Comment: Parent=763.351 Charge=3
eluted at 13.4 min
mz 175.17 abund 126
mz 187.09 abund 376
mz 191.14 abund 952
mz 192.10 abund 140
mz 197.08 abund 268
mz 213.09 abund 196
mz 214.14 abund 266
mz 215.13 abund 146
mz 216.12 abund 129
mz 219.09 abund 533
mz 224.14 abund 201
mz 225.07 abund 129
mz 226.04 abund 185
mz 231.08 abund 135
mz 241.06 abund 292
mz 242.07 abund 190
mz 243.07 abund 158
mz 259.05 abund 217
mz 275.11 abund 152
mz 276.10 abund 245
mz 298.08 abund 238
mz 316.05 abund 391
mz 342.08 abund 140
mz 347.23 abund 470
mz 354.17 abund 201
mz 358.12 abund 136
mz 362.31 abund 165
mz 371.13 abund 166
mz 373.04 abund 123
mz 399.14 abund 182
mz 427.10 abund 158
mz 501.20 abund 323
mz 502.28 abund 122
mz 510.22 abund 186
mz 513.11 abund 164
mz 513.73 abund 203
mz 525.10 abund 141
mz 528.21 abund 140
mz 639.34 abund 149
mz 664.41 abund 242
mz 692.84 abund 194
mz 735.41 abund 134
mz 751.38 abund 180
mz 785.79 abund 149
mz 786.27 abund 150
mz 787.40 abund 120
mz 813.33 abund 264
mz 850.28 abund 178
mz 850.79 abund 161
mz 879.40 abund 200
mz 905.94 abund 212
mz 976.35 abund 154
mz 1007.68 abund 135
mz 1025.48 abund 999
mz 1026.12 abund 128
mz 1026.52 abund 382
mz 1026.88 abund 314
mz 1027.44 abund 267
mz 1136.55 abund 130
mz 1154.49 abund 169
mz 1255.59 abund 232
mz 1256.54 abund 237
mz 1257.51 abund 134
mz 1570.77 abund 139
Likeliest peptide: AFQLEEGEETEPDC(cam)KYSKK
Assignment confidence: 99%
Competing matches: none found
Modifications: carbamidomethylation on C14; Calculated mass: 2287.0314 Da; Intensity explained: 35%; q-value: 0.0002; Source protein: Coilin (COIL, P38432); Species: Homo sapiens; Order taken from the database: A1-F2, L4-E5, G7-E8, P12-D13, C14-Y16
Peak annotations:
275.11: y2+
362.31: y3+
813.33: y6+
1025.48: y8+
1154.49: y9+
1255.59: y10+
692.84: y11++
1570.77: y13+
786.27: y13++
850.28: y14++
219.09: b2+
347.23: b3+
1007.68: b17++
1136.55: y9-H2O+
905.94: y15-H2O++
191.14: a2+

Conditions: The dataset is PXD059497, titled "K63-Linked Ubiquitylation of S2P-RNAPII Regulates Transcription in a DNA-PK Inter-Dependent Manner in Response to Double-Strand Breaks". This sample is of Homo sapiens origin. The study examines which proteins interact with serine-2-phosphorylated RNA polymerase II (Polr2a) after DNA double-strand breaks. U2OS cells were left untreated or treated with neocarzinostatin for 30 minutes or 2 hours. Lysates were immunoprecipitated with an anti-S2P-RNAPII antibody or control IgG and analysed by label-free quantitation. Recorded for this sample: strain: U2OS; material: cell lysate immunoprecipitate; treatment: neocarzinostatin; time: 2 h; antibody: S2P-RNAPII; extract: immunoprecipitation, on-bead digestion. Proteolysis was carried out with trypsin. The peptide ions were fragmented by HCD; the mass spectrometer was Orbitrap Fusion Lumos. Low-resolution MS/MS; allow 0.5 m/z on fragment masses.